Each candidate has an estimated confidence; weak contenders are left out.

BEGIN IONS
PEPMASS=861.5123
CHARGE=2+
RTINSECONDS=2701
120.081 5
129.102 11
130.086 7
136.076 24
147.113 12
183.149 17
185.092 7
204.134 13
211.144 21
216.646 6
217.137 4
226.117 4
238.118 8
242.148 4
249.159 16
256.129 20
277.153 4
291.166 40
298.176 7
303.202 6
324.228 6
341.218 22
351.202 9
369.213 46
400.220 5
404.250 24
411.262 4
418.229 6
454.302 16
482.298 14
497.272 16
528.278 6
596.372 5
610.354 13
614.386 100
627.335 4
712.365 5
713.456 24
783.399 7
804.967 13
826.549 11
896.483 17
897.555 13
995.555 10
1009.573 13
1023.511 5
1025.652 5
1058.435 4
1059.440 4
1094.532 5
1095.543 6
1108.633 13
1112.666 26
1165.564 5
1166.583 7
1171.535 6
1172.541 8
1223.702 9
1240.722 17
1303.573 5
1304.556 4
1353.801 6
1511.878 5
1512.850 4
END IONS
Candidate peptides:
1. IPSAIQSQAIVPIISGK | high, 99%
Mods: none; Theoretical neutral mass: 1721.0087 Da; Neutral mass: 1721.010 Da; Order not shown by the fragments: S7-A9, P12-I13
Ion assignments: 129.102 = y1-H2O, 130.086 = y1-NH3, 147.113 = y1, 183.149 = a2, 185.092 = PS internal, 204.134 = y2, 211.144 = b2, 238.118 = PSA-H2O internal, 242.148 = IQ internal, 256.129 = PSA internal, 291.166 = y3, 298.176 = b3, 324.228 = PII internal, 341.218 = a4, 351.202 = b4-H2O, 369.213 = b4, 400.220 = SAIQ internal, 404.250 = y4, 411.262 = PIIS internal, 454.302 = a5, 482.298 = b5, 497.272 = PSAIQ internal, 596.372 = y6-H2O, 610.354 = b6, 614.386 = y6, 713.456 = y7, 804.967 = y16^2, 896.483 = b9, 1009.573 = b10, 1108.633 = b11, 1112.666 = y11, 1223.702 = y12-NH3, 1240.722 = y12, 1353.801 = y13, 1511.878 = y15

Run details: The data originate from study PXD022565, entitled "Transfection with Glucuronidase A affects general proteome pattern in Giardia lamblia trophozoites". Derived from Giardia duodenalis assemblage B. Recorded for this sample: strain: WBC6; material: trophozoites; genotype: wild type (untransfected); medium: modified TYI-S-33. Proteins were cut into peptides with trypsin. Instrument: Q Exactive HF; fragmentation: HCD.